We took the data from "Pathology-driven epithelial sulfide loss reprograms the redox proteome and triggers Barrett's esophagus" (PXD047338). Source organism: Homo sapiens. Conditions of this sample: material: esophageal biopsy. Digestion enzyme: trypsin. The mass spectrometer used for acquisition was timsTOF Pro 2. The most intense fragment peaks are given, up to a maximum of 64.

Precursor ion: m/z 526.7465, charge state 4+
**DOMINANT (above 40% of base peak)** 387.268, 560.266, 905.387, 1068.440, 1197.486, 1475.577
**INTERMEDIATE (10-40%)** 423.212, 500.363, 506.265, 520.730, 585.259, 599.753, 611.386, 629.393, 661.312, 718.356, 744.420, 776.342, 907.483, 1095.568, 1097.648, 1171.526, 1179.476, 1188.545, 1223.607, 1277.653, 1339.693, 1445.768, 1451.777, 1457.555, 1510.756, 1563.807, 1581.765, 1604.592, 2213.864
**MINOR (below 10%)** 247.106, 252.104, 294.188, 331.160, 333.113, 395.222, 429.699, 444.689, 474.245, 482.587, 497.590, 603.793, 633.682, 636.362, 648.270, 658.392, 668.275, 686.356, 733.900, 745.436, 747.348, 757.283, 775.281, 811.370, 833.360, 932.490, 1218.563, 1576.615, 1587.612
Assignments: y3 at 387.268 | y5 at 629.393 | y6 at 744.420 | y7 at 907.483 | b3 at 423.212 | b4 at 560.266 | b5 at 661.312 | b5++ at 331.160 | b6 at 776.342 | b7 at 905.387 | b8 at 1068.440 | b9 at 1197.486 | b11 at 1475.577 | y5-H2O at 611.386 | b9-H2O at 1179.476 | b11-H2O at 1457.555 | b12-NH3 at 1587.612
Rank 1: REHHTDEYEYDELIVR (0.99)
Calculated mass: 2102.9657 Da
Mass error: -4.2 ppm
Explained intensity: 52%
Protein's organism: Homo sapiens
Observed mass: 2102.957 Da
Order not fixed by the main ion series: R1-H3, E12-L13, I14-R16